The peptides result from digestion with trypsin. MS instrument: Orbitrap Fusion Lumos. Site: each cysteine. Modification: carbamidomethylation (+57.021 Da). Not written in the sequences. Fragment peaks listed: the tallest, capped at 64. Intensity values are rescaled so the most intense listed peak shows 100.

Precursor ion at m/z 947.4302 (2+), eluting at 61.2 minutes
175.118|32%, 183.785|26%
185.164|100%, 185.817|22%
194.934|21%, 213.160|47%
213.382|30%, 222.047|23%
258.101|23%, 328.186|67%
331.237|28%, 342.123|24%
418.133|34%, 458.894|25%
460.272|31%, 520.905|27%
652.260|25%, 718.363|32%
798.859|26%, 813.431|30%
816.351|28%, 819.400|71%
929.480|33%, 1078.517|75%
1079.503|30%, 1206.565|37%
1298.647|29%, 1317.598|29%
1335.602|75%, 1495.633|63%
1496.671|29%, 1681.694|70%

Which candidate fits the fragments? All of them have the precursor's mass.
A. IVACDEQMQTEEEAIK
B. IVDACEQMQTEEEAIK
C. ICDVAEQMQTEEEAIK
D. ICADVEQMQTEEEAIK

B; IVDACEQMQTEEEAIK. The b and y ion matches total 10 for A, 12 for B, 8 for C and 8 for D.

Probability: 99%
Annotated peaks: 185.16: a2, 213.16: b2, 328.19: b3, 331.24: y3, 460.27: y4, 718.36: y6, 816.35: b7, 819.40: y7, 1078.52: y9, 1206.57: y10, 1317.60: y11-H2O, 1335.60: y11, 1495.63: y12, 1681.69: y14